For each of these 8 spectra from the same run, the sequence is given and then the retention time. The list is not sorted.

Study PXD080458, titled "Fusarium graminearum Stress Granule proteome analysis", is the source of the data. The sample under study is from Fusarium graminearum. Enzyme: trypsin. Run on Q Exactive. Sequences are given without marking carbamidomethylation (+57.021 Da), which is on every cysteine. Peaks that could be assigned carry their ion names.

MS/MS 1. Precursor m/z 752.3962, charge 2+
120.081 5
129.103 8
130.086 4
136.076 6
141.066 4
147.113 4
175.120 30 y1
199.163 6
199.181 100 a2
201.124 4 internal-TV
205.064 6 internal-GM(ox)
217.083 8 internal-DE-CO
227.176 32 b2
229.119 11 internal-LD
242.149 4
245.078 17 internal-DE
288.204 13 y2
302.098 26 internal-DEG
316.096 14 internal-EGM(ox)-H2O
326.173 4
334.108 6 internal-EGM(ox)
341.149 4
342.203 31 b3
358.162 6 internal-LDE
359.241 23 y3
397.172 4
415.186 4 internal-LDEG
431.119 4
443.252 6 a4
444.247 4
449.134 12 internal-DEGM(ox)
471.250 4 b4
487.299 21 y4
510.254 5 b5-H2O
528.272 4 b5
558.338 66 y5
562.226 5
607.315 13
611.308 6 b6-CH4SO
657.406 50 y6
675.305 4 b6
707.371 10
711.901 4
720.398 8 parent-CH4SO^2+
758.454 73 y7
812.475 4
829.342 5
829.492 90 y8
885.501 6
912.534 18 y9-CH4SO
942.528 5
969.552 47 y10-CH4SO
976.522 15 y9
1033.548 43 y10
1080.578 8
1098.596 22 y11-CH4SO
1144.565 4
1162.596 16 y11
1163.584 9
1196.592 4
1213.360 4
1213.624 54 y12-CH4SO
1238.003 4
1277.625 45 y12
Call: LLDEGM(ox)ATVAQAIR
Match probability: 0.99
RT: 39.0 min

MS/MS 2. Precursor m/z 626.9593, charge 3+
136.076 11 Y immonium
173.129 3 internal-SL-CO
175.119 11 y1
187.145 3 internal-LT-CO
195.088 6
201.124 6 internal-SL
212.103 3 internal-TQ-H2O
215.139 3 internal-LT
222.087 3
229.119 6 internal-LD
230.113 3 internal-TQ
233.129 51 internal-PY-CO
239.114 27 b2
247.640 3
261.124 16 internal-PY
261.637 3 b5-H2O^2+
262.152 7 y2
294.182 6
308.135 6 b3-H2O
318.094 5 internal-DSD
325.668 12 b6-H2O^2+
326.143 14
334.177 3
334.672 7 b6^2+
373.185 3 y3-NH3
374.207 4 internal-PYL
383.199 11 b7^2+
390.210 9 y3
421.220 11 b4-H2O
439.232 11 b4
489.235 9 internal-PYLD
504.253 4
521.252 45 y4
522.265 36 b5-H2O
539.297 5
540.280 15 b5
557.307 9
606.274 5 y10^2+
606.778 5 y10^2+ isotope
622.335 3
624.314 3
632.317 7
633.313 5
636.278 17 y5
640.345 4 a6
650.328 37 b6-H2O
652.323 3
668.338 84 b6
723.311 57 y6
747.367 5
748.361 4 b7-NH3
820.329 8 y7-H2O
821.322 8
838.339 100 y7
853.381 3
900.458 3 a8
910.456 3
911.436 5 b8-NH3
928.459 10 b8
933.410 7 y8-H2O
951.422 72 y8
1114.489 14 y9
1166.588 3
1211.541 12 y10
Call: THSLTQPYLDSDMQSR
Match probability: 0.99
RT: 32.6 min

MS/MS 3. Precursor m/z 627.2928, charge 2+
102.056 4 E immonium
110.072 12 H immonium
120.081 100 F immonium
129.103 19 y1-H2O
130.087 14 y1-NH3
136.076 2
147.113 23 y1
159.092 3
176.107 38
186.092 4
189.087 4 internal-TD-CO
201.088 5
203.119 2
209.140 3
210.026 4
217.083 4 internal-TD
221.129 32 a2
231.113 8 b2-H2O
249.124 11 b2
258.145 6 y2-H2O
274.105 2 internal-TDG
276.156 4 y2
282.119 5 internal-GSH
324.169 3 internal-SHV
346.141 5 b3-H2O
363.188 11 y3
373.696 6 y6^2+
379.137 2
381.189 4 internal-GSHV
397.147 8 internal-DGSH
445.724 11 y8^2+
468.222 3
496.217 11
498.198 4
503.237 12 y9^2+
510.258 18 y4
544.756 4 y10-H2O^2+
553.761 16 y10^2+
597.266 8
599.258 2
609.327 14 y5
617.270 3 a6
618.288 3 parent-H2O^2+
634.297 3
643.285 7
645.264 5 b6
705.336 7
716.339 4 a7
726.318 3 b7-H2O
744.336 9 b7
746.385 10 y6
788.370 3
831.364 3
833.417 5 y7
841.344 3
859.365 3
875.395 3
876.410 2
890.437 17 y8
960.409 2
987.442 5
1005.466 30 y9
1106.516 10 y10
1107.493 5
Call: FTDGSHVFSEK
Match probability: 0.99
RT: 25.1 min

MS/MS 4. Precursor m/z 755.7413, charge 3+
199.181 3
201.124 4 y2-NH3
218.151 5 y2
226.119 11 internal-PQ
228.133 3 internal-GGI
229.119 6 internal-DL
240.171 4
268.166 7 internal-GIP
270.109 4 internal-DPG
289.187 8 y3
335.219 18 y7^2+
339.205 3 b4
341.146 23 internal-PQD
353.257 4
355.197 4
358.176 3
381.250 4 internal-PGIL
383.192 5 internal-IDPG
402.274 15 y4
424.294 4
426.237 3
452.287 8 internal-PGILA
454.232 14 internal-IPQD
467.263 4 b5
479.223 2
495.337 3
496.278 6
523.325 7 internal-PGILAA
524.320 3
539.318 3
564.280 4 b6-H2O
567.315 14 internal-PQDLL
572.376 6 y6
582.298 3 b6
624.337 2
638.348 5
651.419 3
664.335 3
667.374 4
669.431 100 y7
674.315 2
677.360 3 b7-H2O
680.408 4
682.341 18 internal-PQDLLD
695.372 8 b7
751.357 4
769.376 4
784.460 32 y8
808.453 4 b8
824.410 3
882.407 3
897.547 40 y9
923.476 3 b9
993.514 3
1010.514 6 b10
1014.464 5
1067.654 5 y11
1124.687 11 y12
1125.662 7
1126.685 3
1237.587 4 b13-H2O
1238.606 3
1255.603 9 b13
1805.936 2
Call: AGIPQDLLDSMGGIIDPGILAAK
Match probability: 0.98
RT: 74.5 min

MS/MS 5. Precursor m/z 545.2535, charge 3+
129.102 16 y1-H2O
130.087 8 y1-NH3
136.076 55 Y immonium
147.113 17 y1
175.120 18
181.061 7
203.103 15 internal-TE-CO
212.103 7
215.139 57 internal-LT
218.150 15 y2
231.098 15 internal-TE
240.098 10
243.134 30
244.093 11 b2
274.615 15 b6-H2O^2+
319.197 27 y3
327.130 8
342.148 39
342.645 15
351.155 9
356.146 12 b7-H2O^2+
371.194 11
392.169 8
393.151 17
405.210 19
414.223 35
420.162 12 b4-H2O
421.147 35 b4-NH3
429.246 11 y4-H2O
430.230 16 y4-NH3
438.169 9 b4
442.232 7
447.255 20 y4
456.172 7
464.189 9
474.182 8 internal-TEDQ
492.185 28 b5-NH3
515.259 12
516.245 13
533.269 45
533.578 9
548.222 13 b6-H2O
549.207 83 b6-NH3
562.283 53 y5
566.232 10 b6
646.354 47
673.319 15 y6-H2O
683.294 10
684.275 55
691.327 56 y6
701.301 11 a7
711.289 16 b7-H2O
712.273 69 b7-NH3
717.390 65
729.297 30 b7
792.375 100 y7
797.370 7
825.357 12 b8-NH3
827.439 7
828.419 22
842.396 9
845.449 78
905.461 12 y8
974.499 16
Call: QDGHAGYLTEDQTAK
Match probability: 0.99
Probably co-isolated: LEQAIQTER (2+, m/z 544.29): y1 175.120, b2 243.134, b3 371.194, y3 405.210, b4 442.232, y4 533.269, y5 646.354, y6 717.390, y7 845.449
RT: 19.6 min

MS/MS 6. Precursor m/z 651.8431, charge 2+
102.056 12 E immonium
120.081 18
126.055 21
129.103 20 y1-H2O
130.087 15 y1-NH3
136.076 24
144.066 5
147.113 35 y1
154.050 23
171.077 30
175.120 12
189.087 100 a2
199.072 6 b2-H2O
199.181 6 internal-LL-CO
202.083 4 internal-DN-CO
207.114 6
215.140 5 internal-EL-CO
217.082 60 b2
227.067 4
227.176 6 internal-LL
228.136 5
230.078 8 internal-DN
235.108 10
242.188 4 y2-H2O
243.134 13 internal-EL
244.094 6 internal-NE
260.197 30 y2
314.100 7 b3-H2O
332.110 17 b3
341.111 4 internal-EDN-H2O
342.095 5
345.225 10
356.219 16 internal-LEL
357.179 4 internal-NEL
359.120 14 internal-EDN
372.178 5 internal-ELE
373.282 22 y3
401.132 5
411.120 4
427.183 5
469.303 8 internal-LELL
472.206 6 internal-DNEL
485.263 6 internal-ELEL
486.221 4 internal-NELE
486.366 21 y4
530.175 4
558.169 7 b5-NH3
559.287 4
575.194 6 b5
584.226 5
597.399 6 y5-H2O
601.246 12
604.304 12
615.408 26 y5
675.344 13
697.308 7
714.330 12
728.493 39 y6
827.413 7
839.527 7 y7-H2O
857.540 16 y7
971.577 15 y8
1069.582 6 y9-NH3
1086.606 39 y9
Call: SEDNELELLLK
Match probability: 0.99
RT: 54.0 min

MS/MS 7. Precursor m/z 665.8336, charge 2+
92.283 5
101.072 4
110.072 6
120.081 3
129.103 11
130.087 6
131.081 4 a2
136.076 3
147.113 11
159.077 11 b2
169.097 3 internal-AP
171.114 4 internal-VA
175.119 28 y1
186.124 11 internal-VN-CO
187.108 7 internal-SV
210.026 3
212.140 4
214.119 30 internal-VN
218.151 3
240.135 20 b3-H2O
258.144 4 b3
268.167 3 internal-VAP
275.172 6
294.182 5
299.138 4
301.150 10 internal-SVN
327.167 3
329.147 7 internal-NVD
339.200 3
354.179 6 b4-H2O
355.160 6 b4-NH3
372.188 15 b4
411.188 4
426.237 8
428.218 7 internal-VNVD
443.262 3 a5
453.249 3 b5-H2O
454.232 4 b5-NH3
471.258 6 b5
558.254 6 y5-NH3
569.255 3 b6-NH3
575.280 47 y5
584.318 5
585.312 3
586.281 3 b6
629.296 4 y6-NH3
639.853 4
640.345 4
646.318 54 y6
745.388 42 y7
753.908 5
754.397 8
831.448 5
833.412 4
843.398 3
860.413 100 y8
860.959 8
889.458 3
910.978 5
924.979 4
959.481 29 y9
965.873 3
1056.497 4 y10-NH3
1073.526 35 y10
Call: ASVNVDVAPTSDR
Match probability: 0.99
RT: 27.5 min

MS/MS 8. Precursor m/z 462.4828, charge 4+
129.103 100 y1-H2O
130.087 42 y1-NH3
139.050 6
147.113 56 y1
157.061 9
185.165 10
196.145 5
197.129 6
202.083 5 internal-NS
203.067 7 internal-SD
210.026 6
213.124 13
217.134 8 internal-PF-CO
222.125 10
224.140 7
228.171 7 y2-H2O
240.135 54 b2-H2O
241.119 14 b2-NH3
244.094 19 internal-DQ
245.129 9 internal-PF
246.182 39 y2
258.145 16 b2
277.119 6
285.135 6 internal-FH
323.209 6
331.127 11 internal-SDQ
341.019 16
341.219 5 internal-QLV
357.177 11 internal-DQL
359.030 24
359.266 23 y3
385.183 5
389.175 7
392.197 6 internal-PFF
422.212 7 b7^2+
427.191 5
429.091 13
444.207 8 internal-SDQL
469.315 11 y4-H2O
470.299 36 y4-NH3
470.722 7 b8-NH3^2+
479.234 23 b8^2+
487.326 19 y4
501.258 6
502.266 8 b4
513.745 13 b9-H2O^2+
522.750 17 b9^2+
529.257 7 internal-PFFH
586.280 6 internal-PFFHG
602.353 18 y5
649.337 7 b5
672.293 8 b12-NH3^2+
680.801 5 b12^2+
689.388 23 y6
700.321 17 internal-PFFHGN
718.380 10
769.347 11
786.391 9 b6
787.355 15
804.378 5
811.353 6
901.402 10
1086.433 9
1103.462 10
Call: KEPFFHGNSNSDQLVK
Match probability: 0.99
RT: 28.6 min